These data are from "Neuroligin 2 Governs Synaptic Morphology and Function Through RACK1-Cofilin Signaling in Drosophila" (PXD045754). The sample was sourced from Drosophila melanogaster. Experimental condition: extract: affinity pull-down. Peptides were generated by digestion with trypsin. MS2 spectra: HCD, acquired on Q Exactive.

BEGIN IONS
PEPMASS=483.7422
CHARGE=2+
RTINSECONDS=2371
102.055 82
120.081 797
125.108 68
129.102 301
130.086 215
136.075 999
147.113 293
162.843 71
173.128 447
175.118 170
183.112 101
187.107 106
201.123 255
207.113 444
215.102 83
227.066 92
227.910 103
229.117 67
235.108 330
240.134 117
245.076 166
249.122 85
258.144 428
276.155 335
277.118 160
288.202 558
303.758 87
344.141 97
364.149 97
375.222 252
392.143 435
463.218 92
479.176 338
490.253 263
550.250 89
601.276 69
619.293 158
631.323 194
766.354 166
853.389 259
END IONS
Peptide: ISFEDVEK
Certainty: almost certain
Elemental formula: C43H67N9O16
Theoretical neutral mass: 965.4706 Da
Intensity explained: 72%
Bonds covered: 7 of 7
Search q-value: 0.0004
Precursor neutral mass: 965.470 Da
Peak labels:
120.081  Imm-F
173.128  a2
207.113  int SF-CO
392.143  int FED
258.144  y2-H2O
479.176  int SFED
276.155  y2
235.108  int SF
129.102  y1-H2O
147.113  y1
490.253  y4
853.389  y7
201.123  b2
375.222  y3
130.086  y1-NH3
766.354  y6
245.076  int ED
277.118  int FE
619.293  y5
187.107  int DV-CO
183.112  b2-H2O
364.149  int SFE
227.066  int ED-H2O
249.122  int FE-CO
215.102  int DV
102.055  Imm-E
601.276  y5-H2O
229.117  int VE